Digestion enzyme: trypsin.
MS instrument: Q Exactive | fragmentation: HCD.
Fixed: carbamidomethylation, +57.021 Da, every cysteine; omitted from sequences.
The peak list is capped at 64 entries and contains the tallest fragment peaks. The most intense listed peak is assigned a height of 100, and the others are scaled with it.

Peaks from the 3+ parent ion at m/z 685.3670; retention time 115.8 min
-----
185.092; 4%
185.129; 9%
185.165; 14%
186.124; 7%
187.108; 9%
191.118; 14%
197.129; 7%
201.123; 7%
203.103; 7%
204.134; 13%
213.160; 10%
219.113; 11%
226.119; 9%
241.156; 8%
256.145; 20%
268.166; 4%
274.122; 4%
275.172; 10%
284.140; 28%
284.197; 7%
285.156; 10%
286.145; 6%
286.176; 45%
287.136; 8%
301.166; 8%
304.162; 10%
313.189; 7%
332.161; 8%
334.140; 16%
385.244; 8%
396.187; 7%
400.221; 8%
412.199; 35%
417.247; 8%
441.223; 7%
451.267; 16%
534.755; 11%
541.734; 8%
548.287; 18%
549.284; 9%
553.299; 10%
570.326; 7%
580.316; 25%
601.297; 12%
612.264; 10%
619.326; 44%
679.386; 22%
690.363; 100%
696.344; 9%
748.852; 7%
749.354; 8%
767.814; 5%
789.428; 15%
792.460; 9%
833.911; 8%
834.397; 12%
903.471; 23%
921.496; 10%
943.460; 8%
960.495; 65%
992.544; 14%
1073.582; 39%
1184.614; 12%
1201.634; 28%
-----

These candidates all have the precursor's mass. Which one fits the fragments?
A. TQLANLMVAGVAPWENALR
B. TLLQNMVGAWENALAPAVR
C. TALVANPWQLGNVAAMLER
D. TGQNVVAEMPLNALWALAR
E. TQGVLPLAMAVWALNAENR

The answer is TALVANPWQLGNVAAMLER, option C.

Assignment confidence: 0.99
Ions assigned: y2 at 304.162; y3 at 417.247; y4 at 548.287; y5 at 619.326; y6 at 690.363; y7 at 789.428; y8 at 903.471; y9 at 960.495; y10 at 1073.582; y11 at 1201.634; b3 at 286.176; b4 at 385.244; b6 at 570.326; y2-NH3 at 287.136; y3-NH3 at 400.221; y9-NH3 at 943.460; y11-NH3 at 1184.614; b3-H2O at 268.166; b6-NH3 at 553.299; int. AL at 185.129; int. LV-CO at 185.165; int. LV at 213.160; int. PW-CO at 256.145; int. AAM at 274.122; int. PW at 284.140; int. ALV at 284.197; int. VAN at 285.156; int. PWQ at 412.199; int. PWQLGN at 696.344